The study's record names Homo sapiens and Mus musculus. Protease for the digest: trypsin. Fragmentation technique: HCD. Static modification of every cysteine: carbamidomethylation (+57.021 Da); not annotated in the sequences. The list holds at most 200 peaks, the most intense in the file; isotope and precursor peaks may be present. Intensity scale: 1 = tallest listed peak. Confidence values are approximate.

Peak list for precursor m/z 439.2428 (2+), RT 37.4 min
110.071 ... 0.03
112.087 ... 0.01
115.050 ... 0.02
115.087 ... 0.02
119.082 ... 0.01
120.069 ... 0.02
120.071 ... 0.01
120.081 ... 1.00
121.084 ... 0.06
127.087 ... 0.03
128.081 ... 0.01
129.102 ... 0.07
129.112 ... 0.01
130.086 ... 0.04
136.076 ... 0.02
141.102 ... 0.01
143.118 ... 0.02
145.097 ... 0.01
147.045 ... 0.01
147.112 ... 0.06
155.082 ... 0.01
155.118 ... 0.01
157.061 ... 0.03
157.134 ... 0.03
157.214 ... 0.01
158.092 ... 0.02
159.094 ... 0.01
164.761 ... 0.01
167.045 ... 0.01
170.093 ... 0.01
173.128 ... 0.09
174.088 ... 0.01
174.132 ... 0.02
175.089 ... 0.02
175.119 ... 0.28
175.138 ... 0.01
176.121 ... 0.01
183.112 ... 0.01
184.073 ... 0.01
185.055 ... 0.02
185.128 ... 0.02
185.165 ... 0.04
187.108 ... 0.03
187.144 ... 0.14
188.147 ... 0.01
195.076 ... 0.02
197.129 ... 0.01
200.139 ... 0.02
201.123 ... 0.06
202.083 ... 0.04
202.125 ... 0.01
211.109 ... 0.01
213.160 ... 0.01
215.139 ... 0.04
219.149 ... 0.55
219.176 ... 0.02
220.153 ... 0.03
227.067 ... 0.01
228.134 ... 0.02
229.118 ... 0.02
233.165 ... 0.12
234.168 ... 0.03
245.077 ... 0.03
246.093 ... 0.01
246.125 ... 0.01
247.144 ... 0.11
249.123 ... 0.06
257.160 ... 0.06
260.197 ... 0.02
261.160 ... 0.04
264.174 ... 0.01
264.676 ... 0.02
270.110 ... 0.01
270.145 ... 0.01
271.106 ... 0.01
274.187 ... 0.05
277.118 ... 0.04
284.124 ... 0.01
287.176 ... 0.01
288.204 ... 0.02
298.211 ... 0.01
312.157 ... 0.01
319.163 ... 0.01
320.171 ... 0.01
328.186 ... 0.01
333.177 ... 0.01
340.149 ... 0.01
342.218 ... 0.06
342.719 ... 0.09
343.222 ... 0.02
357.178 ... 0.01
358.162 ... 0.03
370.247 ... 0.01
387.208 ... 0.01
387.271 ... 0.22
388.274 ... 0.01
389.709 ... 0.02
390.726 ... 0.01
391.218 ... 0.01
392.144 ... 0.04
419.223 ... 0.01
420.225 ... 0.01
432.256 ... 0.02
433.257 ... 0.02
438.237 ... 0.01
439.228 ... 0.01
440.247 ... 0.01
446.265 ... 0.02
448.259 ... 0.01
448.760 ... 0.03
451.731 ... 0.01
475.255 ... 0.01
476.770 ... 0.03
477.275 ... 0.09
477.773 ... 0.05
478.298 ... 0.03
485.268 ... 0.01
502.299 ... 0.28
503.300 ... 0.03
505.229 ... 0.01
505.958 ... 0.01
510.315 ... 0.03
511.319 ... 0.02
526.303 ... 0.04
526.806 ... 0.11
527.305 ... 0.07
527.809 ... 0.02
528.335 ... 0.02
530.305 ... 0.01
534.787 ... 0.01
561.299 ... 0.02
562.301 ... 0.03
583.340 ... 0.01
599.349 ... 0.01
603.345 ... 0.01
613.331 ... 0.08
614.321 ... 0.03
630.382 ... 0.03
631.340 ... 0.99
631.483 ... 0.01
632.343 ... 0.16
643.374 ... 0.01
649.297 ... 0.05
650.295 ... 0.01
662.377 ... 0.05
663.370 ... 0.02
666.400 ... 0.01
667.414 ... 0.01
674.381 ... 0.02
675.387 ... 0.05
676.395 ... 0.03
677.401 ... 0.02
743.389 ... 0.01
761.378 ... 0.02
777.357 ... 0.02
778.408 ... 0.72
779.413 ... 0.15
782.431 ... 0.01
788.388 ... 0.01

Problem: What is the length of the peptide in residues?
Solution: Residue count: 7.

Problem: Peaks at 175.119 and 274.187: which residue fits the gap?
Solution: They sit 99.068 apart, and that matches valine (V) (residue mass 99.068).

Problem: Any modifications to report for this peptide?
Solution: None to report.

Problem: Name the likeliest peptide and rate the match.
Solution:
* VFEDIVR	99%

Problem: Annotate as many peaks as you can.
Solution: imm. R-17 = 112.087 | imm. F = 120.081 | imm. F M+1 = 121.084 | imm. R = 129.112 | y1-17 = 158.092 | y1 = 175.119 | y1 M+1 = 176.121 | int(IV-28) = 185.165 | int(DI-28) = 201.123 | int(DI-28) M+1 = 202.125 | int(IV) = 213.160 | a2 = 219.149 | a2 M+1 = 220.153 | int(ED-18) = 227.067 | int(DI) = 229.118 | int(ED) = 245.077 | b2 = 247.144 | int(FE-28) = 249.123 | y2-17 = 257.160 | y2 = 274.187 | int(FE) = 277.118 | int(DIV) = 328.186 | int(EDI-18) = 340.149 | int(EDI) = 358.162 | y3-17 = 370.247 | y3 = 387.271 | y3 M+1 = 388.274 | y6^2+ = 389.709 | int(FED) = 392.144 | y4-17 = 485.268 | y4 = 502.299 | y4 M+1 = 503.300 | int(FEDI) = 505.229 | y5-18 = 613.331 | y5 = 631.340 | y5 M+1 = 632.343 | y6-17 = 761.378 | y6 = 778.408 | y6 M+1 = 779.413

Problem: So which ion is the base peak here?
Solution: Ion imm. F is the peak at m/z 120.081: the immonium ion of phenylalanine.

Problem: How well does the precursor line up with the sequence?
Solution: The theoretical value, m/z 439.2425, yields a relative error of +0.6 ppm.